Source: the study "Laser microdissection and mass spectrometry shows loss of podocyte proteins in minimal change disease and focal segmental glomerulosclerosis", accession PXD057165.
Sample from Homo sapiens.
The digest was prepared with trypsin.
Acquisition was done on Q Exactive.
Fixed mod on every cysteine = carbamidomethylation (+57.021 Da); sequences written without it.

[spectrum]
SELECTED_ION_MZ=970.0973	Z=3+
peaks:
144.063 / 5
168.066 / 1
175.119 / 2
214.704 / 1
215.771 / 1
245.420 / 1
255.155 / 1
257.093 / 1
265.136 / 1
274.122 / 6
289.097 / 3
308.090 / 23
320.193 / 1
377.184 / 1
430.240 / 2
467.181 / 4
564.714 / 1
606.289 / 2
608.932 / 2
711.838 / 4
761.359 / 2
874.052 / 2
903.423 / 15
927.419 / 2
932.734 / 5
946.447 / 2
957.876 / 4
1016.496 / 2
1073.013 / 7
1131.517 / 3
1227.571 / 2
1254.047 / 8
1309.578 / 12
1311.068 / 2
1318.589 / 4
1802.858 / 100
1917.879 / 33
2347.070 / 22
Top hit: LCQCSDNIDPNAVGNCNRLTGECLK
Reliability: 90%
Other possibilities: none close
Elemental formula: C114H190N38O43S4
Mass error: -1.1 ppm
Explained intensity: 66%
Bond coverage: 7 of 24
Taxon: Homo sapiens
Measured neutral mass: 2907.270 Da
Residues the ladder does not order: L1-C2, S5-D6, N7-I8, P10-T20, G21-K25
Identified fragments: y16+ 1802.858 | y17+ 1917.879 | y21+ 2347.070 | y23-NH3++ 1309.578 | y22++ 1254.047 | y19++ 1073.013 | b2+ 274.122 | int CQ 289.097 | y5+ 606.289